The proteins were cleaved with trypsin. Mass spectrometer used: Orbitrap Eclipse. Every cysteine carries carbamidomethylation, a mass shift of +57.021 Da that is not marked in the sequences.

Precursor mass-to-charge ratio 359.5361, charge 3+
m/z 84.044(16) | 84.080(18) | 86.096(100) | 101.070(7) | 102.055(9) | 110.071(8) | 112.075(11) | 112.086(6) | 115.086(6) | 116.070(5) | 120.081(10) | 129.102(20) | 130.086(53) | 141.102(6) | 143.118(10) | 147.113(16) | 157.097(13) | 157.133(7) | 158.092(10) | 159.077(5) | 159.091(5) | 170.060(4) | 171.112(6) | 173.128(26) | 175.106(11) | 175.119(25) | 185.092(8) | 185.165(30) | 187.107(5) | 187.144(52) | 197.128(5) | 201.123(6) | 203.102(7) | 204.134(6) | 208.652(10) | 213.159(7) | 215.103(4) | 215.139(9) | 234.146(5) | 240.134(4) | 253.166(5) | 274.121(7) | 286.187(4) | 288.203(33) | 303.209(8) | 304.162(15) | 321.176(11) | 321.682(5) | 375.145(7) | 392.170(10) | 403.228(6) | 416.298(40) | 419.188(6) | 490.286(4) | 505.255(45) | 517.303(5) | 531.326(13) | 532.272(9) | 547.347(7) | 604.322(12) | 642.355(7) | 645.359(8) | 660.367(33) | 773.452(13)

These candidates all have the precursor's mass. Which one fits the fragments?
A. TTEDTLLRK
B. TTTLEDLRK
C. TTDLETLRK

B: TTTLEDLRK.

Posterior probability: 99%
Explained peaks: 84.04 is imm E-18, 84.08 is imm K-17, 86.10 is imm L/I, 102.06 is imm E, 112.09 is imm R-17, 129.10 is y1-18, 130.09 is y1-17, 147.11 is y1, 175.11 is a2, 185.09 is b2-18, 203.10 is b2, 208.65 is y3(2+), 286.19 is y2-17, 321.68 is y5-18(2+), 416.30 is y3, 531.33 is y4, 642.36 is y5-18, 660.37 is y5, 773.45 is y6